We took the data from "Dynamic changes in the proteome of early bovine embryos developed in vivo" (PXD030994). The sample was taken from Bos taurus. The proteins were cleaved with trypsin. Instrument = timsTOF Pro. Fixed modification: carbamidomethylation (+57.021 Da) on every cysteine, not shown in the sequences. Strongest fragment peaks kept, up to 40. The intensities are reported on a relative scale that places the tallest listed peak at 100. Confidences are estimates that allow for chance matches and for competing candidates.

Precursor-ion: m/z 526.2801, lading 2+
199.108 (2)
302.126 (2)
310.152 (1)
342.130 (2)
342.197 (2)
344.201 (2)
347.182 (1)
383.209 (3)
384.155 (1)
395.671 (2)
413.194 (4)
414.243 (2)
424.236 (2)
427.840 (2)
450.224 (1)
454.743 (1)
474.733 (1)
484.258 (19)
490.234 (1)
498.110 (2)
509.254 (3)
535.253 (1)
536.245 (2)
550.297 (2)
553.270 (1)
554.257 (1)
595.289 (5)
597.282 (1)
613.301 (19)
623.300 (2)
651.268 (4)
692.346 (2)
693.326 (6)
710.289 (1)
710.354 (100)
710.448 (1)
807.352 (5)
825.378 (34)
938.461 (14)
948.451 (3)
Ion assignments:
| m/z | ion |
|---|---|
| 383.209 | y3+ |
| 484.258 | y4+ |
| 613.301 | y5+ |
| 710.354 | y6+ |
| 825.378 | y7+ |
| 413.194 | y7++ |
| 938.461 | y8+ |
| 342.197 | b3+ |
| 595.289 | y5-H2O+ |
| 692.346 | y6-H2O+ |
| 693.326 | y6-NH3+ |
| 536.245 | int PETAH |
Top candidate: LLDPETAHR
Match confidence: firm
Could also be: none
Modifications: none
Molecular formula: C45H74N14O15
Calculated mass: 1050.5458 Da
Mass error: -0.2 ppm
Backbone bonds with an ion: 6 of 8
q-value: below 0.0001
From protein: Dihydroorotate dehydrogenase (quinone), mitochondrial (DHODH, Q5E9W3)
Species: Bos taurus
Observed mass: 1050.546 Da
Order taken from the database: A7-R9